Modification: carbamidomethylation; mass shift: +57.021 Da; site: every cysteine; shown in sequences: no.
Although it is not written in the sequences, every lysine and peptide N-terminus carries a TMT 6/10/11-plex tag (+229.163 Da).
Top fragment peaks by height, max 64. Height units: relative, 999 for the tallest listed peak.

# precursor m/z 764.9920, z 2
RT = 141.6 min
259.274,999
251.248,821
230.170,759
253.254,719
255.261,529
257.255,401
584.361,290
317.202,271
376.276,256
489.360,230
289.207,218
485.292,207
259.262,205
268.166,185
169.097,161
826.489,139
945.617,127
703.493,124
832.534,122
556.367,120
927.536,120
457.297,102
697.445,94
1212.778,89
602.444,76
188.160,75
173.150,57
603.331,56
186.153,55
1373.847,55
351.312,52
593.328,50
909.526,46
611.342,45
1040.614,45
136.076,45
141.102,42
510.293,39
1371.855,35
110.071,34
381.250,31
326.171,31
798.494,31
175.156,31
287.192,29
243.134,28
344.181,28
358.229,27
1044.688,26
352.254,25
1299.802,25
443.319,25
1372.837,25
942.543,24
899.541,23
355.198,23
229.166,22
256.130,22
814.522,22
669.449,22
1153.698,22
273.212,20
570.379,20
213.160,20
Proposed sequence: SPAVIETILK, 99%
Chemical formula: C65[13C]8H127N13[15N]2O19
Calculated monoisotopic mass: 1527.9642 Da
Intensity explained: 45%
Protein: Arachidonate 5-lipoxygenase (MGAL_10B085277, A0A8B6DH95)
Protein positions: 398-407
Measured neutral mass: 1527.969 Da
Assignments:
* 230.170 = whole tag
* 268.166 = internal PAV
* 289.207 = a1
* 317.202 = b1
* 326.171 = internal IET-H2O
* 344.181 = internal IET
* 376.276 = y1
* 381.250 = internal PAVI
* 457.297 = a3
* 485.292 = b3
* 489.360 = y2
* 510.293 = internal PAVIE
* 556.367 = a4
* 584.361 = b4
* 602.444 = y3
* 611.342 = internal PAVIET
* 669.449 = a5
* 697.445 = b5
* 703.493 = y4
* 798.494 = a6
* 814.522 = y5-H2O
* 826.489 = b6
* 832.534 = y5
* 899.541 = a7
* 909.526 = b7-H2O
* 927.536 = b7
* 945.617 = y6
* 1040.614 = b8
* 1044.688 = y7
* 1153.698 = b9
* 1212.778 = y9

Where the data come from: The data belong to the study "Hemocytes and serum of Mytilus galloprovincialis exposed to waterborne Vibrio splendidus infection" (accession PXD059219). Sample organism: Mytilus galloprovincialis. The sample: run type: fraction series; material: hemocytes; tmt mix: 5 control and 5 Vibrio splendidus infected pools; fraction: high pH fraction 6. Proteolytic enzyme: trypsin. Spectrometer: LTQ Orbitrap Elite.